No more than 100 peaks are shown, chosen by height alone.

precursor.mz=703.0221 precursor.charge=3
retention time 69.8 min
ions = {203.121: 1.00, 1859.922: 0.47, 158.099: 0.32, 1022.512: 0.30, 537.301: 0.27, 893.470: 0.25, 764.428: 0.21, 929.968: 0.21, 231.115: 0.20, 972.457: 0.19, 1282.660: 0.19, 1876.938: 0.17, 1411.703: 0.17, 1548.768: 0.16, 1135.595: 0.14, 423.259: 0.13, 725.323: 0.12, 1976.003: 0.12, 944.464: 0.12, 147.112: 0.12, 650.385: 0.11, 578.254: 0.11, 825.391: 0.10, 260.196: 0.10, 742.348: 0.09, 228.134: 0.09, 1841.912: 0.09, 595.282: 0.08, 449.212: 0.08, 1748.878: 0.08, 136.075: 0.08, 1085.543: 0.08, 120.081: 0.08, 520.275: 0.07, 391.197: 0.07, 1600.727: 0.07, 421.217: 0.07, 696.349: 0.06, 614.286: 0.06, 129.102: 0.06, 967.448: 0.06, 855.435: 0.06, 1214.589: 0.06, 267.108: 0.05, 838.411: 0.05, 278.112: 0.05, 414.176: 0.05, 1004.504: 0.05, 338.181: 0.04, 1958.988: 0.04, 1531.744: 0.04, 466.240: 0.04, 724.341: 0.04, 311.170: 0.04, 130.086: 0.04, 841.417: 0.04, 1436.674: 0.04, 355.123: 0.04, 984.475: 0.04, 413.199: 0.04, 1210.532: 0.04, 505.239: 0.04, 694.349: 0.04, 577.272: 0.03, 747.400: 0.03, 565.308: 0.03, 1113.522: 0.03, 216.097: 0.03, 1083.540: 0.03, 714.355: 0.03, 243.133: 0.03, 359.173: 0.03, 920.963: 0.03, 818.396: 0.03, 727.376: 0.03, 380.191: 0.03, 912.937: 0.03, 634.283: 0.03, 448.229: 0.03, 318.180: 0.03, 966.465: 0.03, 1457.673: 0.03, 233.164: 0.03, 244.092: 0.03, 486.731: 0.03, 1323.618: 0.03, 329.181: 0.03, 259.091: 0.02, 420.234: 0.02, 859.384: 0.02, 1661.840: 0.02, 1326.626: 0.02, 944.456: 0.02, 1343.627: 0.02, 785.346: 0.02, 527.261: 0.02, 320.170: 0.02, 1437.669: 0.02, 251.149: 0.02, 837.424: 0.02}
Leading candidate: MVQSLHEFLEENINYLK
Confidence in the match: firm
Mods: none; Formula: C95H147N23O29S; Monoisotopic mass: 2106.0456 Da; Precursor mass error: -0.5 ppm; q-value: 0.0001; From protein: Putative pyridoxal phosphate-dependent acyltransferase (SAV0550, P60121); Location: 1-17; Neutral mass: 2106.044 Da
Ions assigned:
203.121  a2
1859.922  y15-17
1022.512  y8
537.301  y4
893.470  y7
764.428  y6
929.968  y15-18^2+
231.115  b2
972.457  b8
1282.660  y10
1876.938  y15
1411.703  y11
1548.768  y12
1135.595  y9
423.259  y3
1976.003  y16
944.464  a8
147.112  y1
650.385  y5
825.391  b7
260.196  y2
228.134  int(VQ)
1748.878  y14
136.075  Y immonium
1085.543  b9
120.081  F immonium
520.275  y4-17
391.197  int(INY)
696.349  b6
129.102  y1-18
1214.589  b10
267.108  int(HE)
278.112  int(NY)
414.176  int(HEF)
1004.504  y8-18
338.181  int(SLH)
1958.988  y16-17
1531.744  y12-17
466.240  int(QSLH)
311.170  int(QSL-18)
130.086  y1-17
413.199  b7^2+
505.239  int(NINY)
747.400  y6-17
216.097  int(QS)
243.133  int(LE)
359.173  b3
380.191  int(LHE)
1457.673  b12
244.092  int(EN)
486.731  b8^2+
329.181  int(QSL)
259.091  int(EE)
1661.840  y13
1343.627  b11
527.261  int(LHEF)
320.170  int(SLH-18)
251.149  int(LH)

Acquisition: The material is from Staphylococcus aureus. Recorded for this sample: extract: insoluble protein fraction, trypsin digest. The protease used was trypsin. The instrument was Q Exactive.